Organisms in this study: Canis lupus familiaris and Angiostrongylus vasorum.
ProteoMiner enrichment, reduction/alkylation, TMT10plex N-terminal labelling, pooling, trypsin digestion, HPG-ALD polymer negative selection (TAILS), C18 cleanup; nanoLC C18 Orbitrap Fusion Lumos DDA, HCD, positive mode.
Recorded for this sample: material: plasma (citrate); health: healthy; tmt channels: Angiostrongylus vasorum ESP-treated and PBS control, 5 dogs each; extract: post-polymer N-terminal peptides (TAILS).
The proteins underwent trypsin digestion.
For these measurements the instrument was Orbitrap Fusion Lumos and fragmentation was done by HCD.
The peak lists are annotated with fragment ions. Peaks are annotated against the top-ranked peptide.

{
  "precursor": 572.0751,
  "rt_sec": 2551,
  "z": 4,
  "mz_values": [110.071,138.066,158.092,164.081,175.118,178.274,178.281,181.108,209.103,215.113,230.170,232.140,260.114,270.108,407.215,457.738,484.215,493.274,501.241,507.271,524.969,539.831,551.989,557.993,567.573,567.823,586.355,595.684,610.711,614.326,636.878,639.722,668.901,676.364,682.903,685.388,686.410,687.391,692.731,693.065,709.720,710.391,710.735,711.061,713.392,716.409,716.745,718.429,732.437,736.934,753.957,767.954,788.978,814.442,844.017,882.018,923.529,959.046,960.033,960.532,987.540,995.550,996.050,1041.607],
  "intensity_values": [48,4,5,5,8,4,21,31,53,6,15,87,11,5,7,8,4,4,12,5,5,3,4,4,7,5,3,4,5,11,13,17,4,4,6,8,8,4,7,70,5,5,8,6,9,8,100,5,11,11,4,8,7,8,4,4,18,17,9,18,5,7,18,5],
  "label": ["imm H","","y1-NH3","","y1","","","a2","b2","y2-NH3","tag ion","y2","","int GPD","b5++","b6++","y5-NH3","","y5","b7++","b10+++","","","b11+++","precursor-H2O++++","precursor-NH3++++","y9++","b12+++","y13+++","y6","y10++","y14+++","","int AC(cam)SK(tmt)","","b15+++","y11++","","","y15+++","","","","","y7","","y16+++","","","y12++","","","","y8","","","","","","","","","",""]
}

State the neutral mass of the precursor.
2284.271 Da, obtained as 4 × (m/z − 1.00728).

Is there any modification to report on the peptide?
Yes, the peptide carries carbamidomethylation on C3, a TMT 6/10/11-plex tag on K5 and a TMT 6/10/11-plex tag on K9.

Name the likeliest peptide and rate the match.
HAC(cam)SK(tmt)TVTK(tmt)TVIGPDGR, probability 0.99

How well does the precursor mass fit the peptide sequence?
A theoretical m/z of 572.0755 puts the error at -0.6 ppm.

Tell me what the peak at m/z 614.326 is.
Ion y6 is the peak at m/z 614.326: the last 6 residues (IGPDGR), charge 1+.

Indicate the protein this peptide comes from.
Fibrinogen A-alpha-chain (Q28243, Canis lupus), residues 316 to 332 (not unique: other genes encoding it, 1).